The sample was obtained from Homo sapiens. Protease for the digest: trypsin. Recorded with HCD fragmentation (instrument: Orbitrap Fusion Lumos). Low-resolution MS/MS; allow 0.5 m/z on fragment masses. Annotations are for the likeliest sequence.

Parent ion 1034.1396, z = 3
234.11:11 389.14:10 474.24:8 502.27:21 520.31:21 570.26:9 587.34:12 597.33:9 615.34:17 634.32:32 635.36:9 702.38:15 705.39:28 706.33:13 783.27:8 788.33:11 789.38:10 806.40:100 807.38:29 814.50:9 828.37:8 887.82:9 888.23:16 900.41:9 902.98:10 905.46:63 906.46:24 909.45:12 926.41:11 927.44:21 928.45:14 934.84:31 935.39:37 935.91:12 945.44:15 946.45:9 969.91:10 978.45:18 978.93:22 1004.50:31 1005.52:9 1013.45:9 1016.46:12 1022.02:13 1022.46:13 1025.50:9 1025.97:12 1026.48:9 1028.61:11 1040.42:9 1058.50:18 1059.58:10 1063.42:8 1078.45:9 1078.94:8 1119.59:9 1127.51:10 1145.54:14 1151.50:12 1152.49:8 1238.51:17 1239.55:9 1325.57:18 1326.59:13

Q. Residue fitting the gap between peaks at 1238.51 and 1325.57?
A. Observed difference: 87.06. Matching residue: serine (S). Residue mass: 87.03.

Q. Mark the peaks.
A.
- 234.11: y2
- 520.31: y5
- 634.32: y6
- 705.39: y7
- 806.40: y8
- 905.46: y9
- 1004.50: y10
- 1151.50: y11
- 1238.51: y12
- 1325.57: y13
- 935.39: y18++
- 978.45: y19++
- 1022.02: y20++
- 1078.45: y21++
- 389.14: b4
- 502.27: b5
- 615.34: b6
- 702.38: b7
- 945.44: b10
- 1058.50: b11
- 1145.54: b12
- 597.33: b6-H2O
- 828.37: b9-H2O
- 927.44: b10-H2O
- 474.24: a5
- 587.34: a6
- 635.36: y6 isotope
- 706.33: y7 isotope
- 807.38: y8 isotope
- 906.46: y9 isotope
- 928.45: b10-H2O isotope
- 946.45: b10 isotope
- 1005.52: y10 isotope
- 1059.58: b11 isotope
- 1152.49: y11 isotope
- 1239.55: y12 isotope
- 1326.59: y13 isotope

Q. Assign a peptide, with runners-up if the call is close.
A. GSDELLSGSVLSSPNSNMSSM[Oxidation]VVTANGNDSK
ID confidence: secure, 99%